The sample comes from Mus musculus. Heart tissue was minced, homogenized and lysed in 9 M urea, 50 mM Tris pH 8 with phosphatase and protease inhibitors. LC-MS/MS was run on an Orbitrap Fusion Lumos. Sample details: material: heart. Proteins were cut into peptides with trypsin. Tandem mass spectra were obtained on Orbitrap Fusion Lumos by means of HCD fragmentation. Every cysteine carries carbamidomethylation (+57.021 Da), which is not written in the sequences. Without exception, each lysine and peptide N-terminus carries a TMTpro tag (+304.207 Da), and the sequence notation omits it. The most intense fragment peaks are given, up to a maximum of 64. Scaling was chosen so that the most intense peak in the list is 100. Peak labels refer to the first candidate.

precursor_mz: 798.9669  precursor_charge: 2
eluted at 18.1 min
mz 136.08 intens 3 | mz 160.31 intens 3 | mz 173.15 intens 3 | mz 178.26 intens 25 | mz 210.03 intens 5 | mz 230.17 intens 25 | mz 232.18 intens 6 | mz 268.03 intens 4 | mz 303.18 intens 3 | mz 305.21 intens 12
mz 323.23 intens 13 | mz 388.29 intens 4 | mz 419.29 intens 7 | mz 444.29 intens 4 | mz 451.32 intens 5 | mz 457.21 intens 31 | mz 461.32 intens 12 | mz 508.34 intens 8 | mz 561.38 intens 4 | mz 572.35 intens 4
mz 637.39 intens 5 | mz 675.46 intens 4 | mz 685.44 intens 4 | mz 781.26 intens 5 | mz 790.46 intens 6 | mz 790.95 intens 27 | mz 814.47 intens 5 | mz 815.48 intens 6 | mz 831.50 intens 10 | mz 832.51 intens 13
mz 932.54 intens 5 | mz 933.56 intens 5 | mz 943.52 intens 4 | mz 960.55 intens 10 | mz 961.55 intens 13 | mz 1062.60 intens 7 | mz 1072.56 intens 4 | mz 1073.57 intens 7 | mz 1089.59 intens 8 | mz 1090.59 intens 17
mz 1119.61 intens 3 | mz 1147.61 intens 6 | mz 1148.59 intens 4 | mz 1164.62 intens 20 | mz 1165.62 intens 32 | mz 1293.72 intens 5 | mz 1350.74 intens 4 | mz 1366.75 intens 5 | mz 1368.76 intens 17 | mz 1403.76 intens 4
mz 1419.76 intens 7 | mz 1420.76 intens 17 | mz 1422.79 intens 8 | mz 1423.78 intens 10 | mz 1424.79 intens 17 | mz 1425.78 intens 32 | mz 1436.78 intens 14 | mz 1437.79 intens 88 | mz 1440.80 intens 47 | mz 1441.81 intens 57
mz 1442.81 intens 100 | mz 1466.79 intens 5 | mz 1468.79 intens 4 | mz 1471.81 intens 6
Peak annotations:
451.32 → y1
508.34 → y2
637.39 → y3
461.32 → b1
831.50 → b4
960.55 → b5
1089.59 → b6
572.35 → b2-NH3
685.44 → b3-NH3
814.47 → b4-NH3
943.52 → b5-NH3
1072.56 → b6-NH3
561.38 → a2
305.21 → tag ion
Top candidate: RQLEEEGK (confidence 0.90)
PTMs: only the fixed ones
Elemental formula: C56[13C]14H119N15[15N]4O22
Theoretical neutral mass: 1595.9128 Da
Explained intensity: 11%
Bonds covered: 5 of 7
Protein's organism: Mus musculus
Measured neutral mass: 1595.919 Da
Order taken from the database: Q2-E4